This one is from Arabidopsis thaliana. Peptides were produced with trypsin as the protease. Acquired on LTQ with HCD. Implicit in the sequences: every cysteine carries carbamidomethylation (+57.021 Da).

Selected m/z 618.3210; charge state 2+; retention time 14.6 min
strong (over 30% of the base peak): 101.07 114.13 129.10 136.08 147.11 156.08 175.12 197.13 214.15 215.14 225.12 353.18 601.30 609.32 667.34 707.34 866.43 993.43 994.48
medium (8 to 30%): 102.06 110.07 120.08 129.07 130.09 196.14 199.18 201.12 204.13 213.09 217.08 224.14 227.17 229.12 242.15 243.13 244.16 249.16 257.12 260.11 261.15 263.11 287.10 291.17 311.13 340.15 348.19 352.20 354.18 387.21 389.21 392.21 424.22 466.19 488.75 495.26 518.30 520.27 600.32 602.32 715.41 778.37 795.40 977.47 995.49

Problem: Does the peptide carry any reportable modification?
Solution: No, nothing to report.

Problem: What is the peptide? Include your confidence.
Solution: QIQAQFQTSGK
Posterior probability: 99%
Could also be: none

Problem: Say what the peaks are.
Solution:
m/z 214.15: a_2
m/z 129.10: y_1-H2O
m/z 353.18: b_3-NH3
m/z 101.07: a_1
m/z 225.12: b_2-NH3
m/z 609.32: parent-H2O^2
m/z 147.11: y_1
m/z 866.43: y_8
m/z 667.34: y_6
m/z 242.15: b_2
m/z 392.21: y_4
m/z 120.08: immonium F
m/z 291.17: y_3
m/z 204.13: y_2
m/z 977.47: y_9-NH3
m/z 224.14: b_2-H2O
m/z 130.09: y_1-NH3
m/z 795.40: y_7
m/z 778.37: y_7-NH3
m/z 520.27: y_5
m/z 488.75: y_9-H2O^2
m/z 352.20: b_3-H2O
m/z 424.22: b_4-NH3

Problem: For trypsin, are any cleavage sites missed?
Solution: Missed cleavages: none.

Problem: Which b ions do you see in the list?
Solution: b2.

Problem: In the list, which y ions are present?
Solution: y1, y2, y3, y4, y5, y6, y7 and y8.

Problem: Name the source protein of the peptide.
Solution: Enhancer of mRNA-decapping protein 4 (VCS, Q9LTT8), residues 1077 to 1087 (other genes whose proteins hold it: 3).